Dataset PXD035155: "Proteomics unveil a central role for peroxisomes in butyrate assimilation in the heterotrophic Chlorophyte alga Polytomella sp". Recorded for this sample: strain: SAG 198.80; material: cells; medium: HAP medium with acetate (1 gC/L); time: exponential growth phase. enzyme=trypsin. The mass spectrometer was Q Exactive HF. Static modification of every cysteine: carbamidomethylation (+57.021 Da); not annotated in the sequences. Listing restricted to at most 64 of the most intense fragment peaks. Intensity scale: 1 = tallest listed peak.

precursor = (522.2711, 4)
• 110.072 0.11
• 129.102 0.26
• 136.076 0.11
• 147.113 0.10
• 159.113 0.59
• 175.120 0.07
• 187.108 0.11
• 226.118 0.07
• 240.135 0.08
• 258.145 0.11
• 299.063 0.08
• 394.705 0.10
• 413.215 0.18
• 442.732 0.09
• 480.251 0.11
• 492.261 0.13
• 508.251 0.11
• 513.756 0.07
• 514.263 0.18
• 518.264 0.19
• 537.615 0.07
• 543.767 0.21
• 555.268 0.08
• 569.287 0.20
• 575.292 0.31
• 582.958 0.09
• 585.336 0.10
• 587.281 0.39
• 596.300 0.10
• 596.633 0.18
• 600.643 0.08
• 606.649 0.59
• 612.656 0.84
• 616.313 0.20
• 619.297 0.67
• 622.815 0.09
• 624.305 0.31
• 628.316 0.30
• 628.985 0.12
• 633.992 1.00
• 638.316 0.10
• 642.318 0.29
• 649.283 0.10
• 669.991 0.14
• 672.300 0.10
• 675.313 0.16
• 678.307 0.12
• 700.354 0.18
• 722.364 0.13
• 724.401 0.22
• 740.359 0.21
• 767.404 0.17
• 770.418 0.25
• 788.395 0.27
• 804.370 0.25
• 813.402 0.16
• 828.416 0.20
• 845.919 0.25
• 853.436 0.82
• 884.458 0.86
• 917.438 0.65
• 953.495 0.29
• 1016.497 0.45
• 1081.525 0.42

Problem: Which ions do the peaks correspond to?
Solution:
147.113	y1
413.215	y3
514.263	y4
642.318	y5
770.418	y6
884.458	y7
442.732	y7++
492.261	y8++
596.300	y14+++
633.992	y15+++
187.108	b2
129.102	y1-H2O
258.145	y2-H2O
624.305	y5-H2O
543.767	b9-NH3++
159.113	a2
110.072	Imm-H
596.633	y14+++ isotope

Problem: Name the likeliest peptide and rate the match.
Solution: SVILREM[+15.9949]EEVNKQTHEK - almost certain, 99%

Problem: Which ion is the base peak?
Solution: m/z 633.992 corresponds to y15+++, i.e. the last 15 residues (ILREMEEVNKQTHEK), charge 3+.

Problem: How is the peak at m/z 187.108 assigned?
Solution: Peak m/z 187.108 -> b2: the first 2 residues (SV), charge 1+.

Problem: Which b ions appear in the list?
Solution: b2.

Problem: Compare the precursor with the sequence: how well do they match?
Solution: Computed m/z 522.2704, giving +1.4 ppm error.